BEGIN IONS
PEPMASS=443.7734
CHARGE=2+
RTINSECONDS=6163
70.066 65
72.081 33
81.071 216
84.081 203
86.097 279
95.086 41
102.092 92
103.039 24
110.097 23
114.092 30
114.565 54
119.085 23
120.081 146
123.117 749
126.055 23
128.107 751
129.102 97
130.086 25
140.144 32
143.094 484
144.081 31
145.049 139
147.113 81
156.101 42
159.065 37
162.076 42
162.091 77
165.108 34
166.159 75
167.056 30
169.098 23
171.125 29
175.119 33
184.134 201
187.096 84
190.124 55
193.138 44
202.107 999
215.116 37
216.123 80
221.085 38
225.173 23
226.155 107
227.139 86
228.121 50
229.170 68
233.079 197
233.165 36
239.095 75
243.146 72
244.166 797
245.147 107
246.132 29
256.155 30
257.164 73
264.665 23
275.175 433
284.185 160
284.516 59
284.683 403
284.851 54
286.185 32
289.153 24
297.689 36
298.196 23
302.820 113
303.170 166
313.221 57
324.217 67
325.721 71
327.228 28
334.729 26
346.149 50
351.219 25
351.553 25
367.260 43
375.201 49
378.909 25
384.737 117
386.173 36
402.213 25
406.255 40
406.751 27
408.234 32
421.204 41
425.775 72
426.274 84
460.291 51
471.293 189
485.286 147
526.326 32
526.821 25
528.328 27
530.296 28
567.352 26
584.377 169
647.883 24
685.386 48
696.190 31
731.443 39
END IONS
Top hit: [Acetyl]-LFIGGIPK 0.90
Mass error: -0.2 ppm; Intensity explained: 35%; Bonds covered: 6 of 7; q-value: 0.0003; Species: Mus musculus; Observed mass: 885.532 Da
Annotated peaks: immonium P (70.066) | immonium K-NH3 (84.081) | immonium L/I (86.097) | immonium F (120.081) | a1 (128.107) | y1-H2O (129.102) | y1-NH3 (130.086) | y1 (147.113) | b1 (156.101) | y2-H2O (226.155) | y2-NH3 (227.139) | y2 (244.166) | a2 (275.175) | b2 (303.170) | internal FIGG (375.201) | y5 (471.293) | b5 (530.296) | y6-NH3 (567.352) | y6 (584.377) | y7 (731.443)

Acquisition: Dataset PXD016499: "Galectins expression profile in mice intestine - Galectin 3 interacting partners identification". The biological material was derived from Mus musculus. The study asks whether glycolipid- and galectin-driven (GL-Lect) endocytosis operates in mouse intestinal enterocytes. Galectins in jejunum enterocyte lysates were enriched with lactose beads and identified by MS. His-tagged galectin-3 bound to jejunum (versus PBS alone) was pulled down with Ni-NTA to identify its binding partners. Recorded for this sample: strain: C57BL/6; material: jejunum enterocytes. The enzyme used for digestion was trypsin. Frag. method: HCD.